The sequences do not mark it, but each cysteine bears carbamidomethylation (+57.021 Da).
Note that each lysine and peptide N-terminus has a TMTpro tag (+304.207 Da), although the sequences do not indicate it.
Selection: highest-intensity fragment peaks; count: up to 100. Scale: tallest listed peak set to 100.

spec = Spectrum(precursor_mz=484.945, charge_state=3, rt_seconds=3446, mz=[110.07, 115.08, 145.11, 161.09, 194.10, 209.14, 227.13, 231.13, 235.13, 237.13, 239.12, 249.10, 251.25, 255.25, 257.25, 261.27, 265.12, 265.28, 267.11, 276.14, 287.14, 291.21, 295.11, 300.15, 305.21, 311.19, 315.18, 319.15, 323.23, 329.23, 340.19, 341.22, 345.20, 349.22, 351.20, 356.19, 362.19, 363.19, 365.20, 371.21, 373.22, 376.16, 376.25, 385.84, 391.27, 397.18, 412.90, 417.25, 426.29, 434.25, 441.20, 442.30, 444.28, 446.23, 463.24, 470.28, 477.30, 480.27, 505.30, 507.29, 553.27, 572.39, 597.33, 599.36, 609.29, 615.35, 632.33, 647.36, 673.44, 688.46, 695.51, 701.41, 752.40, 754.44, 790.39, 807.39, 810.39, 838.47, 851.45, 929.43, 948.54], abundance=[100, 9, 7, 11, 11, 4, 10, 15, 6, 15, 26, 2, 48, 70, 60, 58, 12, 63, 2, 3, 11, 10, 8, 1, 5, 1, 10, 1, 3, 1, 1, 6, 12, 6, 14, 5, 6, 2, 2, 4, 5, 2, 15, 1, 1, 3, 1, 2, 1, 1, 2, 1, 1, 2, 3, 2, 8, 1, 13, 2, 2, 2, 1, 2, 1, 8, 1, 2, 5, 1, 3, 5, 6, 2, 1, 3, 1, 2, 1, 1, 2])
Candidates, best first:
1) AEPVHELPTR	0.90
Chemical formula: C58[13C]7H106N16[15N]2O19
Monoisotopic mass: 1451.8057 Da
Bond coverage: 5 of 9
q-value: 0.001
Measured neutral mass: 1451.813 Da
Stretches of unproven order: P3-V4, E6-L7, P8-R10
Labelled peaks: immonium H 110.07, b1 376.25, b2 505.30, y5 615.35, a2 477.30, y6 752.40, y3 373.22, b4 701.41, y3-NH3 356.19, y8 948.54, b5 838.47, int(ELP) 340.19, y5-H2O 597.33

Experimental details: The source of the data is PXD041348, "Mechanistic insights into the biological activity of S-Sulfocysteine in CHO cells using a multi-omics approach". The analysed material came from Cricetulus griseus. Conditions of this sample: run type: fraction series; strain: CHO-K1 GS; material: cells; extract: tryptic peptides, high pH reversed-phase fraction; fraction: fraction 1. Proteins were cut into peptides with trypsin. Instrument: timsTOF Pro.